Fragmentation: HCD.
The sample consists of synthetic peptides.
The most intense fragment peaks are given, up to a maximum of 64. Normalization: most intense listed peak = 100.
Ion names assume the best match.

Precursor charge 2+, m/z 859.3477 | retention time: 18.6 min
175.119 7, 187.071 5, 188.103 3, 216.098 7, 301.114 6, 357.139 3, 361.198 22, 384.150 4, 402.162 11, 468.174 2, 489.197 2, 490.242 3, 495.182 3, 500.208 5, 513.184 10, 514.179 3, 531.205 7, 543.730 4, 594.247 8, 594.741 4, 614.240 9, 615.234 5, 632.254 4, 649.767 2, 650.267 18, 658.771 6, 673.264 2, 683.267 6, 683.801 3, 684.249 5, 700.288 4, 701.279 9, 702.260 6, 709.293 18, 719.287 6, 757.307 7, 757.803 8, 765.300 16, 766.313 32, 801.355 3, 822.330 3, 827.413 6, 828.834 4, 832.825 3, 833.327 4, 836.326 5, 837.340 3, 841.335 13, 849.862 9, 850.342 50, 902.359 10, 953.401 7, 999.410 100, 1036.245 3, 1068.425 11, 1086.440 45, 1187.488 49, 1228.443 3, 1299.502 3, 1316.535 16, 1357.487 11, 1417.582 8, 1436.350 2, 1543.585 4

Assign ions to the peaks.
m/z 999.410: y7
m/z 850.342: precursor-H2O²⁺
m/z 1187.488: y9
m/z 1086.440: y8
m/z 766.313: y12²⁺
m/z 361.198: y2
m/z 709.293: y11²⁺
m/z 650.267: y4
m/z 765.300: y5
m/z 1316.535: y10
m/z 402.162: b4
m/z 1357.487: b12
m/z 1068.425: b10
m/z 902.359: y6
m/z 701.279: b7-H2O
m/z 614.240: b6-H2O
m/z 1417.582: y11
m/z 757.803: y12-NH3²⁺
m/z 594.247: y9²⁺
m/z 757.307: y12-H2O²⁺
m/z 175.119: y1
m/z 531.205: b5
m/z 216.098: int. NT
m/z 953.401: b9
m/z 702.260: b7-NH3
m/z 301.114: b3
m/z 719.287: b7
m/z 658.771: y10²⁺
m/z 615.234: b6-NH3
m/z 187.071: b2
m/z 500.208: y7²⁺
m/z 384.150: b4-H2O
m/z 543.730: y8²⁺
m/z 632.254: b6
m/z 1543.585: b13
m/z 700.288: y11-H2O²⁺
m/z 188.103: int. NT-CO
m/z 822.330: y13-NH3²⁺
m/z 514.179: b5-NH3
m/z 490.242: y3
m/z 1299.502: y10-NH3
m/z 1228.443: b11
m/z 649.767: y10-H2O²⁺

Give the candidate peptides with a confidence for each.
GENTETSPHDC[Carbamidomethyl]EWR [very high, 99%]

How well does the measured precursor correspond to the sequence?
From the calculated m/z, 859.3472, an error of +0.6 ppm follows.